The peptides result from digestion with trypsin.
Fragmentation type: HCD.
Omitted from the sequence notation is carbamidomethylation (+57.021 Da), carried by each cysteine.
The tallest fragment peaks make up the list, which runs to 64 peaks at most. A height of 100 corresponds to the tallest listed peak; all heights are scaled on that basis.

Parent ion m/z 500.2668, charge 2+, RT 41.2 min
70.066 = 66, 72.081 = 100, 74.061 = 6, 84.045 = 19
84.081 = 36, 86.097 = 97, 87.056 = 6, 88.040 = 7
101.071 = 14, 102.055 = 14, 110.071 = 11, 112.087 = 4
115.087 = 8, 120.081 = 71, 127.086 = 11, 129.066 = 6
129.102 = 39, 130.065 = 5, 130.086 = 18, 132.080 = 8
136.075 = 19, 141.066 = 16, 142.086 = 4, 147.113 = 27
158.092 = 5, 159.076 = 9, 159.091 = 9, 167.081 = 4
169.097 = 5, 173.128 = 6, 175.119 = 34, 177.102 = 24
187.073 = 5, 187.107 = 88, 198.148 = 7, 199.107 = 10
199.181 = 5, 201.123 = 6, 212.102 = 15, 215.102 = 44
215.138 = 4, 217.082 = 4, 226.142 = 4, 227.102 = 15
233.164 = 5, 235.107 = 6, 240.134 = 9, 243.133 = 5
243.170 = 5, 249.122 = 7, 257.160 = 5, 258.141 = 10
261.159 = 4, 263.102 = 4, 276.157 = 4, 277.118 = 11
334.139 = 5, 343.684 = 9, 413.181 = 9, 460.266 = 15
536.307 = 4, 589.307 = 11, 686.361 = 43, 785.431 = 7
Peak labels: 175.12 [y1 +R]; 460.27 [y3 +WV]; 589.31 [y4 +E]; 686.36 [y5 +P]; 343.68 [y5 2+]; 785.43 [y6 +V]; 215.10 [b2 +DV]; 158.09 [y1-NH3]; 257.16 [y2-NH3]; 88.04 [a1]; 187.11 [a2]; 199.11 [PE-CO internal]; 227.10 [PE internal]; 413.18 [PEW internal]; 70.07 [P immonium]; 72.08 [V immonium]; 84.05 [E-H2O immonium]; 102.06 [E immonium]; 112.09 [R-NH3 immonium]; 159.09 [W immonium]
Peptide call: DVVPEWVR (prob. 99%)
Modified residues: none
Formula: C46H70N12O13
Calculated monoisotopic mass: 998.5185 Da
Share of listed intensity explained: 47%
Backbone bonds with an ion: 5 of 7
Order not fixed by the main ion series: D1-V2, W6-V7